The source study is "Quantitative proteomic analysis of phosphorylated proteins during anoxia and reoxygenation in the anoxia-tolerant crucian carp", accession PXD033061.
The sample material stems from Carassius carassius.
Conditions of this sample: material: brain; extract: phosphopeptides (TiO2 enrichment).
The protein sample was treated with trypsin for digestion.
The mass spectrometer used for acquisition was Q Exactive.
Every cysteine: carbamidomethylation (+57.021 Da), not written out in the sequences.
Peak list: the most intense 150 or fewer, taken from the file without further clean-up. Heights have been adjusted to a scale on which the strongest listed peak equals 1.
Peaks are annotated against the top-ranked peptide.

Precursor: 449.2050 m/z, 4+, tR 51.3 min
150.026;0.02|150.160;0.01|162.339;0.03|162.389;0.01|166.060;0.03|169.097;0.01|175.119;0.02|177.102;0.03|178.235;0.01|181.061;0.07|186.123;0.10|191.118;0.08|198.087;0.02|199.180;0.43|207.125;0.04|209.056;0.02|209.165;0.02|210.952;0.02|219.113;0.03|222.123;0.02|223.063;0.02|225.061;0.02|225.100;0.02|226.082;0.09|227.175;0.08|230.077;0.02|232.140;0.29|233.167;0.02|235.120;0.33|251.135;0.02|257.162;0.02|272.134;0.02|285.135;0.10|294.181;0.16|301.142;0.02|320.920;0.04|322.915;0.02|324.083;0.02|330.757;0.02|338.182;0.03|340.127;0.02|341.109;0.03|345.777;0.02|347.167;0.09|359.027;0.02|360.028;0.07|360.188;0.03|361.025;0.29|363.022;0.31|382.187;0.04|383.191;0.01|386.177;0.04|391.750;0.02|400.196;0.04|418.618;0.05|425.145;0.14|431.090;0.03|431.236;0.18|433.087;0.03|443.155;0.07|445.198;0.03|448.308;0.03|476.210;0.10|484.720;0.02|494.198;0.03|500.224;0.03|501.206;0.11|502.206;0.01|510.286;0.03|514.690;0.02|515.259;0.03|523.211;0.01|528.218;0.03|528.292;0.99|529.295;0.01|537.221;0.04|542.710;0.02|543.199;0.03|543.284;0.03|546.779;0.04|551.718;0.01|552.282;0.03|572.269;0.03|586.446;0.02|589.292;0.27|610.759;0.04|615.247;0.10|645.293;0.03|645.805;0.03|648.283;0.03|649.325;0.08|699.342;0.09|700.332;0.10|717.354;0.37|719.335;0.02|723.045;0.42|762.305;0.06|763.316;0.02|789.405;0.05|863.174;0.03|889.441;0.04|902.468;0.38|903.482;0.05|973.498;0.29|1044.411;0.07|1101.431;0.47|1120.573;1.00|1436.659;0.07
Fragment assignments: b2-H2O 225.10; b2-NH3 226.08; DGG internal 230.08; y2 294.18; y5++ 338.18; b3-H2O 340.13; b3-NH3 341.11; FPH internal 382.19; FPH internal isotope 383.19; DRN internal 386.18; y3 431.24; b8-H2O++ 494.20; y4 528.29; y4 isotope 529.30; b10-NH3++ 551.72; y11++ 645.29; y7 789.41; b9-H2O 1044.41; b10-H2O 1101.43; y12 1436.66
Peptide candidates:
1) QNDFDRNDGGFPHFK (prob. 0.99)
Molecular formula: C79H108N24O25; Calculated mass: 1792.7917 Da; Mass error: -0.5 ppm; Matched intensity: 24%; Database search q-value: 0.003
Likely interfering peptide: LIFAGKQLEDGR [z=3] - y1 175.12; b2 227.18; y2 232.14; y3 347.17; y4 476.21; y5 589.29; y8 902.47; y9 973.50; y10 1120.57